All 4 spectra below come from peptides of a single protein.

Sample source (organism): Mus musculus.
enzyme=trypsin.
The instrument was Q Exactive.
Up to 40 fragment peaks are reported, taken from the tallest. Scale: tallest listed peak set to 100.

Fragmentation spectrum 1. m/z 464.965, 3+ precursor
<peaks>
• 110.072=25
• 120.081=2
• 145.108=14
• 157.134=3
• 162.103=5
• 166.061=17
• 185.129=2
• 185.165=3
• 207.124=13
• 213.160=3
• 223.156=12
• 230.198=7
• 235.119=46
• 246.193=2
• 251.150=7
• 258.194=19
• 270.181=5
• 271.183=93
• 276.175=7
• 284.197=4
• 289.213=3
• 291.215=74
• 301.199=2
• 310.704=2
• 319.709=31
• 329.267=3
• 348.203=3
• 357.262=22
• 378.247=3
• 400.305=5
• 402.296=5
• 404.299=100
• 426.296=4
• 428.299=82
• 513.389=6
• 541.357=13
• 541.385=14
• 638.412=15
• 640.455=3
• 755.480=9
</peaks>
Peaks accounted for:
110.07: immonium H
145.11: tag ion
157.13: AI-CO internal
185.13: AI internal
185.17: IV-CO internal
207.12: PH-CO internal
213.16: IV internal
223.16: HI-CO internal
230.20: a(1)
235.12: PH internal
251.15: HI internal
258.19: b(1)
271.18: y(3)²⁺
284.20: VAI internal
291.22: y(1)
319.71: y(4)²⁺
329.27: a(2)
348.20: PHI internal
357.26: b(2)
400.31: a(3)
404.30: y(2)
428.30: b(3)
513.39: a(4)
541.36: y(3)
541.39: b(4)
638.41: y(4)
640.46: b(5)
755.48: b(6)
Sequences that fit: {"[+144.1021]-LVAIVDPHIK[+144.1021]": "firm"}

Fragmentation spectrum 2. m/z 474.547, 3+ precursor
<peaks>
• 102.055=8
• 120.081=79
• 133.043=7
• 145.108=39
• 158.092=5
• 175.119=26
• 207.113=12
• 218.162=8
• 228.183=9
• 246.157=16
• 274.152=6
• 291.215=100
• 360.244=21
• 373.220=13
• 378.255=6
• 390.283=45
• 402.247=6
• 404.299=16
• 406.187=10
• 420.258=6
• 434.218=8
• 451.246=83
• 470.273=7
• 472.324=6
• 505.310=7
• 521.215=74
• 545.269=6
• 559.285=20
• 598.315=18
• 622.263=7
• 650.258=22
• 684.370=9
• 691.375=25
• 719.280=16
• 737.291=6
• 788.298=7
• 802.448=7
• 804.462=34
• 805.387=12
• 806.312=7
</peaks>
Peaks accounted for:
102.06: immonium E
120.08: immonium F
133.04: immonium C(cam)
145.11: tag ion
218.16: a(1)
246.16: b(1)
291.22: y(1)
406.19: b(2)
434.22: y(2)-NH3
451.25: y(2)
521.22: b(3)
598.32: y(3)
622.26: a(4)
650.26: b(4)
719.28: b(5)-H2O
737.29: b(5)
806.31: b(6)-H2O
Sequences that fit: {"[+144.1021]-TC[+57.0215]DESSFC[+57.0215]K[+144.1021]": "firm"}

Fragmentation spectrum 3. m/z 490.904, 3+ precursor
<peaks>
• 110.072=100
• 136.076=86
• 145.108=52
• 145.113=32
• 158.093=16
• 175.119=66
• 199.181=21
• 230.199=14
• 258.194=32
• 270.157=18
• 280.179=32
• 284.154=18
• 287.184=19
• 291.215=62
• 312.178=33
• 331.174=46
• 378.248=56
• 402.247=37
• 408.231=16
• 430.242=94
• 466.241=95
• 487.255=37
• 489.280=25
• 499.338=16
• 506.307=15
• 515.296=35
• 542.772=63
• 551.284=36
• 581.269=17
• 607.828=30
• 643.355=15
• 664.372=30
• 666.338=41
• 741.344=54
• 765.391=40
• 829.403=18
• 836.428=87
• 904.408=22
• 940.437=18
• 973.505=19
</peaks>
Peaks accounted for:
110.07: immonium H
136.08: immonium Y
145.11: tag ion
158.09: y(1)-NH3
175.12: y(1)
284.15: b(4)²⁺
312.18: y(2)
331.17: b(2)
402.25: a(3)
430.24: b(3)
741.34: y(6)
904.41: y(7)
Sequences that fit: {"[+144.1021]-DAVHYGGWEHR": "firm"}

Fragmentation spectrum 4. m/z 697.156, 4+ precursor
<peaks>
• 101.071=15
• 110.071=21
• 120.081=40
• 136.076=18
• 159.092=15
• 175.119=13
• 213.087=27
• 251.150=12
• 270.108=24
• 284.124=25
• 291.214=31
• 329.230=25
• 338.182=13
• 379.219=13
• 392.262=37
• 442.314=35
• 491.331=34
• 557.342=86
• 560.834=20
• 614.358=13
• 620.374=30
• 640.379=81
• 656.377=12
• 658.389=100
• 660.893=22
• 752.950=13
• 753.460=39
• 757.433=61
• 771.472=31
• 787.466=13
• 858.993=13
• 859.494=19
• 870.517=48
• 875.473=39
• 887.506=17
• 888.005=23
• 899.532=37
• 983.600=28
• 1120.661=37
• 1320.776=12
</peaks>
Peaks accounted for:
101.07: immonium Q
110.07: immonium H
213.09: PD internal
251.15: HL internal
270.11: GPD internal
284.12: PDA internal
291.21: y(1)
329.23: b(2)
338.18: TVH internal
379.22: y(5)²⁺
392.26: y(2)
442.31: b(3)
491.33: y(3)
557.34: b(4)
560.83: y(8)²⁺
620.37: y(4)
640.38: b(5)-H2O
658.39: b(5)
660.89: y(10)²⁺
752.95: y(12)²⁺
753.46: b(6)-H2O
757.43: y(5)
771.47: b(6)
858.99: y(14)²⁺
859.49: y(14)²⁺ 13C
870.52: y(6)
887.51: y(15)²⁺
888.01: y(15)²⁺ 13C
899.53: b(7)
983.60: y(7)
1120.66: y(8)
1320.78: y(10)
Sequences that fit: {"[+144.1021]-ALLDTLQLGPDALTVHLIHEVTK[+144.1021]": "firm"}

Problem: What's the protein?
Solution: Neutral alpha-glucosidase AB (Ganab, Q8BHN3).

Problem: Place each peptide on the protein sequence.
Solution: TCDESSFCK (40-48), ALLDTLQLGPDALTVHLIHEVTK (62-84), LVAIVDPHIK (463-472), DAVHYGGWEHR (559-569).

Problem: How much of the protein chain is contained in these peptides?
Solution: 53 of its 944 residues (6%).